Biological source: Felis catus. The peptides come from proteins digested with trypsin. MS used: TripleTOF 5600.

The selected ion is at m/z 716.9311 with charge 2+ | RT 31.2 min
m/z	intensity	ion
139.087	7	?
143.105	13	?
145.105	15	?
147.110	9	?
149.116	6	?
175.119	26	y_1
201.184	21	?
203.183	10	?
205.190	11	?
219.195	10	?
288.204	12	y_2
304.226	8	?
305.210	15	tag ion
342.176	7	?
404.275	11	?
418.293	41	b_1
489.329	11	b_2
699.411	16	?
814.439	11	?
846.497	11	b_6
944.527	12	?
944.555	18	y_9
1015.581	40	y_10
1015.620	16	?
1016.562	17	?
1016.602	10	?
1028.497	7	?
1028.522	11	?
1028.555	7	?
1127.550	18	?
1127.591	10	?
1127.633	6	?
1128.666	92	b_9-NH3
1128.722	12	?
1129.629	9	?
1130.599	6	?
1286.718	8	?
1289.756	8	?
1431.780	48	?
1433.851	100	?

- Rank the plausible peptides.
  [iTRAQ8plex]-LATNAAVTVLR, good

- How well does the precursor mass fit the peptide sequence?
  That is an error of -16.7 ppm, since the calculated m/z is 716.9431.

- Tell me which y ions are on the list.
  y1, y2, y9 and y10.

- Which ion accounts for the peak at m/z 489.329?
  The ion observed at m/z 489.329 is b_2. It represents the first 2 residues (LA), charge 1+.

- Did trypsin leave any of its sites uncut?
  Zero.